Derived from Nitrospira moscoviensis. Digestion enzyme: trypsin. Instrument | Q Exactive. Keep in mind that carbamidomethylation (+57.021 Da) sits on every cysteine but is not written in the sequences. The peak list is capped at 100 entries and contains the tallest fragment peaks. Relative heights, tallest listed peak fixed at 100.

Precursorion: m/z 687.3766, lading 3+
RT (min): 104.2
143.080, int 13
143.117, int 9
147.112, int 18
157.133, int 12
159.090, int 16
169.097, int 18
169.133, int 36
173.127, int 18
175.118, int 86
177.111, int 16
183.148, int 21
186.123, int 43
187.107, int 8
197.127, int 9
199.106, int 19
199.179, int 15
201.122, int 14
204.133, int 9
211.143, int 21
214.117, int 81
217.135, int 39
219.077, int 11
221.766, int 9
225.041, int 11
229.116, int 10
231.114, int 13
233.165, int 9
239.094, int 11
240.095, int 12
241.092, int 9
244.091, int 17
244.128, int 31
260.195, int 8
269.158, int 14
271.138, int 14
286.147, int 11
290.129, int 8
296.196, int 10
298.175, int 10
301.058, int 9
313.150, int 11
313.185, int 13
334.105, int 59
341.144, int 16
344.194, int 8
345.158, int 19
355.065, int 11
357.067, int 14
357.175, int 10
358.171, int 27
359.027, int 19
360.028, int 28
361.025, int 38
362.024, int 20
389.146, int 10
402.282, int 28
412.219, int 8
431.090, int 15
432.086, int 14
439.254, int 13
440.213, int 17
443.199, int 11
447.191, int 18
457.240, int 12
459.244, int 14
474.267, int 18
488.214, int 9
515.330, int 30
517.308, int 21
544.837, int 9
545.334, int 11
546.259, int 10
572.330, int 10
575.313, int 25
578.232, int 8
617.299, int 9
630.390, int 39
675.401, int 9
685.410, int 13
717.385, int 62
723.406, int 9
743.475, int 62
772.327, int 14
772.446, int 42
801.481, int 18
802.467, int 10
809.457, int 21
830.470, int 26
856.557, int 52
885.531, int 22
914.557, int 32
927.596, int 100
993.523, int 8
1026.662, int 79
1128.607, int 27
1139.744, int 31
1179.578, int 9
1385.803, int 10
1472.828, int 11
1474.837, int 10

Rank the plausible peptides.
  SGVNVMSDMLVAILLDVKR | 0.99

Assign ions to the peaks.
175.12: y1, 402.28: y3, 517.31: y4, 630.39: y5, 743.48: y6, 856.56: y7, 927.60: y8, 1026.66: y9, 1139.74: y10, 1385.80: y12, 244.13: b3, 358.17: b4, 457.24: b5, 341.14: b4-NH3, 440.21: b5-NH3, 772.33: b8-H2O, 271.14: internal-GVN, 313.19: internal-VNV, 334.11: internal-MSD, 345.16: internal-NVM, 447.19: internal-SDML

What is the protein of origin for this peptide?
Putative C4-dicarboxylate transport protein (NITMOv2_1870, A0A0K2GBF9), residues 407 to 425.

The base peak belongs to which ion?
For m/z 927.596, the assignment is y8: the last 8 residues (AILLDVKR), charge 1+.

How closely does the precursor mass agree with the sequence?
The m/z calculates to 687.3796, so the error is -4.4 ppm.

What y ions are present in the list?
y1, y3, y4, y5, y6, y7, y8, y9, y10 and y12.